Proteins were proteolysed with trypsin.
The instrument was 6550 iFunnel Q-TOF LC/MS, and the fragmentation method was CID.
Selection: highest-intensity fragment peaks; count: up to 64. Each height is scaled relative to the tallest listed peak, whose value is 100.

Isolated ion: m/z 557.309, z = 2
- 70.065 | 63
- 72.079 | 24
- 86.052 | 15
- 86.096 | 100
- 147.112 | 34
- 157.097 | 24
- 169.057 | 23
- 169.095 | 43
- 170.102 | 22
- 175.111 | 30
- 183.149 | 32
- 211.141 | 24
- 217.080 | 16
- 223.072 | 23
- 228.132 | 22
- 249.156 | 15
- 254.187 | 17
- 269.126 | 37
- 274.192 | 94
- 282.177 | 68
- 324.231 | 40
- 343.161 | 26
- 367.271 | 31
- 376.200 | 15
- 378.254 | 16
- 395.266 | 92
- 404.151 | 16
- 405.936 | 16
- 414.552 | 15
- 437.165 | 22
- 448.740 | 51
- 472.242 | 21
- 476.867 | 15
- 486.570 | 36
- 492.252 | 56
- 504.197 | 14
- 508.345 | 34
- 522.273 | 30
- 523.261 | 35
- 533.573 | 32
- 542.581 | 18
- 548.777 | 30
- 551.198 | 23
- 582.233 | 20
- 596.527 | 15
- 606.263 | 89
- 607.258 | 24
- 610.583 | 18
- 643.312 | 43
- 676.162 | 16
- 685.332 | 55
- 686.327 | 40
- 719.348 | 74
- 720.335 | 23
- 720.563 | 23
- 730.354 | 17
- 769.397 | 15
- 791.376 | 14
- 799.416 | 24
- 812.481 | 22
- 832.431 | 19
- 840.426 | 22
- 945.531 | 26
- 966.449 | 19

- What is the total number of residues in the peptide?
  Residues: 10.

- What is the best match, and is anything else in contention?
  #1 APLIIGC[+57.0215]DVR (85%)
#2 APLILGC[+57.0215]DVR (10%)
These differ only by I and L, which have the same mass.

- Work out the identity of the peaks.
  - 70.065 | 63 imm. P
- 72.079 | 24 imm. V
- 86.052 | 15 ?
- 86.096 | 100 imm. L/I
- 147.112 | 34 ?
- 157.097 | 24 ?
- 169.057 | 23 ?
- 169.095 | 43 b2
- 170.102 | 22 ?
- 175.111 | 30 ?
- 183.149 | 32 ?
- 211.141 | 24 ?
- 217.080 | 16 ?
- 223.072 | 23 ?
- 228.132 | 22 ?
- 249.156 | 15 ?
- 254.187 | 17 a3
- 269.126 | 37 ?
- 274.192 | 94 y2
- 282.177 | 68 b3
- 324.231 | 40 ?
- 343.161 | 26 ?
- 367.271 | 31 a4
- 376.200 | 15 ?
- 378.254 | 16 ?
- 395.266 | 92 b4
- 404.151 | 16 ?
- 405.936 | 16 ?
- 414.552 | 15 ?
- 437.165 | 22 ?
- 448.740 | 51 ?
- 472.242 | 21 ?
- 476.867 | 15 ?
- 486.570 | 36 ?
- 492.252 | 56 ?
- 504.197 | 14 ?
- 508.345 | 34 b5
- 522.273 | 30 ?
- 523.261 | 35 ?
- 533.573 | 32 ?
- 542.581 | 18 ?
- 548.777 | 30 ?
- 551.198 | 23 ?
- 582.233 | 20 ?
- 596.527 | 15 ?
- 606.263 | 89 y5
- 607.258 | 24 ?
- 610.583 | 18 ?
- 643.312 | 43 ?
- 676.162 | 16 ?
- 685.332 | 55 ?
- 686.327 | 40 ?
- 719.348 | 74 y6
- 720.335 | 23 ?
- 720.563 | 23 ?
- 730.354 | 17 ?
- 769.397 | 15 ?
- 791.376 | 14 ?
- 799.416 | 24 ?
- 812.481 | 22 ?
- 832.431 | 19 y7
- 840.426 | 22 b8
- 945.531 | 26 y8
- 966.449 | 19 ?

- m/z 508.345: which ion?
  The peak at m/z 508.345 comes from b5, that is, the first 5 residues (APLII), charge 1+.

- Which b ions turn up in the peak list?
  b2, b3, b4, b5 and b8.

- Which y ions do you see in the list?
  y2, y5, y6, y7 and y8.

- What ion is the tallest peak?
  That peak, m/z 86.096, is imm. L/I: the immonium ion of leucine or isoleucine.